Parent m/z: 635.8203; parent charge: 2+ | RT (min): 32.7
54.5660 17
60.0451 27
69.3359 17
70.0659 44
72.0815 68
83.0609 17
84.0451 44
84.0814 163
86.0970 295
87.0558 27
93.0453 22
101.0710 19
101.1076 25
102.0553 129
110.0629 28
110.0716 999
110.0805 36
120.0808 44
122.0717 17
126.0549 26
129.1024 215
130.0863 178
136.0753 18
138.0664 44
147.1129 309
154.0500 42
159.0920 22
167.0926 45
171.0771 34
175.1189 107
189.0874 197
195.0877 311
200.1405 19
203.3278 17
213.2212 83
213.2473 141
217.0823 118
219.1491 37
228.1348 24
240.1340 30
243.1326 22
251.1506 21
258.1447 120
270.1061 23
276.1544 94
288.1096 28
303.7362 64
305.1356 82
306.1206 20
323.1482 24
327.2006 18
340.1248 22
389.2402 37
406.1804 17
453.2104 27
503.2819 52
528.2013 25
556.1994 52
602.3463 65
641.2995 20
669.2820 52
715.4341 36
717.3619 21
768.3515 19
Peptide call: SESDHLVNLEK, probability 99%
Modified residues: none
Elemental formula: C53H87N15O21
Calculated monoisotopic mass: 1269.6201 Da
Share of listed intensity explained: 70%
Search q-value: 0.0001
Protein match: ATP-binding subunit ClpA (ClpA) (FTRO_0050940, A0A3F3H046)
Location: 501-511
Order taken from the database: S1-E2, S3-H5
Marked peaks:
54.5660 17 ?
60.0451 27 a1
69.3359 17 ?
70.0659 44 ?
72.0815 68 imm V
83.0609 17 ?
84.0451 44 imm E-H2O
84.0814 163 imm K-NH3
86.0970 295 imm L/I
87.0558 27 imm N
93.0453 22 ?
101.0710 19 ?
101.1076 25 imm K
102.0553 129 imm E
110.0629 28 ?
110.0716 999 imm H
110.0805 36 ?
120.0808 44 ?
122.0717 17 ?
126.0549 26 ?
129.1024 215 y1-H2O
130.0863 178 y1-NH3
136.0753 18 ?
138.0664 44 ?
147.1129 309 y1
154.0500 42 ?
159.0920 22 ?
167.0926 45 ?
171.0771 34 ?
175.1189 107 ?
189.0874 197 a2
195.0877 311 ?
200.1405 19 NL-CO internal
203.3278 17 ?
213.2212 83 ?
213.2473 141 ?
217.0823 118 b2
219.1491 37 ?
228.1348 24 NL internal
240.1340 30 ?
243.1326 22 LE internal
251.1506 21 HL internal
258.1447 120 y2-H2O
270.1061 23 ?
276.1544 94 y2
288.1096 28 ?
303.7362 64 ?
305.1356 82 ?
306.1206 20 ?
323.1482 24 ?
327.2006 18 LVN internal
340.1248 22 SDH internal
389.2402 37 y3
406.1804 17 ?
453.2104 27 SDHL internal
503.2819 52 y4
528.2013 25 a5
556.1994 52 b5
602.3463 65 y5
641.2995 20 ?
669.2820 52 b6
715.4341 36 y6
717.3619 21 ?
768.3515 19 b7

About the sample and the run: Species: Fructobacillus tropaeoli. Recorded for this sample: strain: CRL 2034; material: cell-free extract; medium: MRSf; time: 24 h growth; extract: size-exclusion chromatography selenium peak fraction, trypsin digest. Proteins were proteolysed with trypsin. Precursors were fragmented using HCD; instrument: Q Exactive HF.